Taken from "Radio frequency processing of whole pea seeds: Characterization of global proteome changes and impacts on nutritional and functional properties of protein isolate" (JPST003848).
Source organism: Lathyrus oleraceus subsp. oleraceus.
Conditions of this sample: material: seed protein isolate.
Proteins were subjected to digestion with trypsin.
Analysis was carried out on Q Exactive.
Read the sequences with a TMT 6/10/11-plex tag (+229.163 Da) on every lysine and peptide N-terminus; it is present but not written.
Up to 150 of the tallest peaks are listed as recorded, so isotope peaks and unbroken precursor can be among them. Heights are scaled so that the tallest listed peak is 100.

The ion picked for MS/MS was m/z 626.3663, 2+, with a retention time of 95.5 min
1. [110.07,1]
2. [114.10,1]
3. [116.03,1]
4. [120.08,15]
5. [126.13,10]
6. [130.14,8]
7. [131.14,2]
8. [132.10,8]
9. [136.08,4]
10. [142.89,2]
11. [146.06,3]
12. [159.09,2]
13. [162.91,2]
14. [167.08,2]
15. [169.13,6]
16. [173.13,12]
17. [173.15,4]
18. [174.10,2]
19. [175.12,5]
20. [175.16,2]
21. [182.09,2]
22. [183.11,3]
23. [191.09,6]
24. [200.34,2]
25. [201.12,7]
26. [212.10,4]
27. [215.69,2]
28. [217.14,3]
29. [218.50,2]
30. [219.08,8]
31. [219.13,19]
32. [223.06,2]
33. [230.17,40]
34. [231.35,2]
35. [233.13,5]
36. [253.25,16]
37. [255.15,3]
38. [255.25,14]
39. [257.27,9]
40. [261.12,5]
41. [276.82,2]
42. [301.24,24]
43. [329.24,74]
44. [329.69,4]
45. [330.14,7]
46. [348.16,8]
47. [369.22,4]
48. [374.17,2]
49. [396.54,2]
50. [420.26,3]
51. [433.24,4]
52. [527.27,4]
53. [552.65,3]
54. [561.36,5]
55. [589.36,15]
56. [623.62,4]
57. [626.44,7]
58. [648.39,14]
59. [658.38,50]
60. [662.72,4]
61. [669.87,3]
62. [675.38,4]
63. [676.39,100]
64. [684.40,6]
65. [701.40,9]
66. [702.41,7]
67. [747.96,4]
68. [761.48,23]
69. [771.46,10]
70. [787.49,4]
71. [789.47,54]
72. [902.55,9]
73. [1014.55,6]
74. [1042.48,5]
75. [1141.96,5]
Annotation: y1+ at 132.10, y2+ at 219.13, b1+ at 329.24, b3+ at 589.36, b4+ at 676.39, b5+ at 789.47, b6+ at 902.55, y2-H2O+ at 201.12, b4-H2O+ at 658.38, b5-H2O+ at 771.46, a1+ at 301.24, a3+ at 561.36, a4+ at 648.39, a5+ at 761.48, internal MS-CO at 191.09, internal MS at 219.08, internal PY-CO at 233.13, internal PY at 261.12, internal PYS-H2O at 330.14, internal PYS at 348.16, Y immonium at 136.08, tag ion at 230.17, tag reporter at 126.13, tag reporter at 130.14, tag reporter at 131.14
Best match: VPYSILMSL, probability 99%
Modified residues: only the fixed ones
Monoisotopic mass: 1250.7147 Da
Bond coverage: 7 of 8
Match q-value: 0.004
From protein: Water stress and hypersensitive response domain-containing protein (KIW84_045346, A0A9D5AWM0)
Protein positions: 96-104
Taxon: Pisum sativum
Termini: one end was not made by the enzyme
Order taken from the database: P2-Y3